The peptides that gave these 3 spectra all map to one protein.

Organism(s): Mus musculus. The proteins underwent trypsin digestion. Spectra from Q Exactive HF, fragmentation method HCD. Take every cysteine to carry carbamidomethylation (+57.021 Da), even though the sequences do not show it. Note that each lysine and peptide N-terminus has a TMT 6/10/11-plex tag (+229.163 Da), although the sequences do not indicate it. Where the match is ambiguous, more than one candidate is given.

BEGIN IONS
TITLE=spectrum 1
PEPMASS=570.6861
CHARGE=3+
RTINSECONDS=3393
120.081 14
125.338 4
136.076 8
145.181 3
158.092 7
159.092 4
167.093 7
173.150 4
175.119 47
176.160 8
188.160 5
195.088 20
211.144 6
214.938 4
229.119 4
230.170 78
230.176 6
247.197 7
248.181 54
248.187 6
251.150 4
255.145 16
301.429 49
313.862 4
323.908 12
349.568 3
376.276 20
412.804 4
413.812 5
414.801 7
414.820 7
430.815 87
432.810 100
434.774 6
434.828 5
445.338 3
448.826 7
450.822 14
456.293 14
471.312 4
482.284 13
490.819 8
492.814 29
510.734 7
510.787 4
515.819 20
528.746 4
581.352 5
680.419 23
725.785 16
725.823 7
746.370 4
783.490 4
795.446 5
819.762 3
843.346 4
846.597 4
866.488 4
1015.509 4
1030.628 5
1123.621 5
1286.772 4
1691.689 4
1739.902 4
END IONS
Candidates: {"KGSLADVVGHLR": "99%"}
Marked peaks: 158.092 y_1-NH3, 175.119 y_1, 230.170 whole tag, 482.284 y_4, 515.819 b_6++, 581.352 y_5, 680.419 y_6, 795.446 y_7, 866.488 y_8, 1030.628 b_6, 1123.621 y_11

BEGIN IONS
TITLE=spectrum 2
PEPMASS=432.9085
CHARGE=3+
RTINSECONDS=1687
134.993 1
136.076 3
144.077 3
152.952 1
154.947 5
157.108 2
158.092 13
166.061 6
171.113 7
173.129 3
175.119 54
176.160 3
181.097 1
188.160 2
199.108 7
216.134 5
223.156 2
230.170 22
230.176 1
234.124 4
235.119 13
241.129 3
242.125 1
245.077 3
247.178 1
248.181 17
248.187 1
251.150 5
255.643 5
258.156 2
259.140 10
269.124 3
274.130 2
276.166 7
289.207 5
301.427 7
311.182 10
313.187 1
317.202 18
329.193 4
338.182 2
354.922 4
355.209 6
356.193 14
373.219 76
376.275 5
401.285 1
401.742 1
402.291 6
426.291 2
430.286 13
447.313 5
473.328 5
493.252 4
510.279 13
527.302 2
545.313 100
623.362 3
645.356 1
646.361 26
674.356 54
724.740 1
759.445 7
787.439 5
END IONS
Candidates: {"SLDEIHPTR": "99%"}
Marked peaks: 157.108 y_1-H2O, 158.092 y_1-NH3, 171.113 int(PT-CO), 175.119 y_1, 181.097 int(PT-H2O), 199.108 int(PT), 223.156 int(IH-CO), 230.170 whole tag, 235.119 int(HP), 245.077 int(DE), 251.150 int(IH), 255.643 y_4++, 258.156 y_2-H2O, 259.140 y_2-NH3, 276.166 y_2, 289.207 a_1, 317.202 b_1, 355.209 y_3-H2O, 356.193 y_3-NH3, 373.219 y_3, 402.291 a_2, 430.286 b_2, 493.252 y_4-NH3, 510.279 y_4, 527.302 b_3-H2O, 545.313 b_3, 623.362 y_5, 646.361 a_4, 674.356 b_4, 759.445 a_5, 787.439 b_5

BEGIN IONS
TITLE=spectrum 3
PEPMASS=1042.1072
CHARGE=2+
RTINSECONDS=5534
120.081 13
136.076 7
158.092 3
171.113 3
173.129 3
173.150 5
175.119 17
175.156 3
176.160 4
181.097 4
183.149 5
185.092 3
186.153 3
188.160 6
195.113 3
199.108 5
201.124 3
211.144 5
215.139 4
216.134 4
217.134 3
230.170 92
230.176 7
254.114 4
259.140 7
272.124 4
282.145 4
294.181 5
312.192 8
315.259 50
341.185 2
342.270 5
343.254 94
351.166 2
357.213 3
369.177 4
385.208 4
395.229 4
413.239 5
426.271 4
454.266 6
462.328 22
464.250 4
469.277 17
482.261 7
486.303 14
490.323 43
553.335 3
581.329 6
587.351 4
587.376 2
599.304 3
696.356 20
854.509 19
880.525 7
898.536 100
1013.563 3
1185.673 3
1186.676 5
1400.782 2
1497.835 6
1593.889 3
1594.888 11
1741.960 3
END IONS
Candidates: {"LFPPSSLVDPTLTPLTR": "99%"}
Marked peaks: 120.081 Imm-F, 158.092 y_1-NH3, 171.113 int(PT-CO), 173.129 int(SL-CO), 175.119 y_1, 181.097 int(PT-H2O), 183.149 int(PL-CO), 185.092 int(PS), 195.113 int(PP), 199.108 int(PT), 201.124 int(SL), 211.144 int(PL), 215.139 int(TL), 230.170 whole tag, 254.114 int(PSS-H2O), 259.140 y_2-NH3, 272.124 int(PSS), 282.145 int(PPS), 294.181 int(PTL-H2O), 312.192 int(PTL), 315.259 a_1, 343.254 b_1, 369.177 int(PPSS), 385.208 int(PSSL), 413.239 int(PTLT), 462.328 a_2, 469.277 y_4-NH3, 482.261 int(PPSSL), 486.303 y_4, 490.323 b_2, 581.329 int(PPSSLV), 587.351 y_5, 587.376 b_3, 599.304 int(PSSLVD), 880.525 y_8-H2O, 898.536 y_8, 1013.563 y_9, 1185.673 b_9, 1593.889 y_15

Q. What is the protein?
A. Regulating synaptic membrane exocytosis protein 1 (Rims1, Q99NE5).

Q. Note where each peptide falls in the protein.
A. KGSLADVVGHLR (475-486), SLDEIHPTR (812-820), LFPPSSLVDPTLTPLTR (1429-1445).

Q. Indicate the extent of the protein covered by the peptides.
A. 3% (38 of 1463 residues).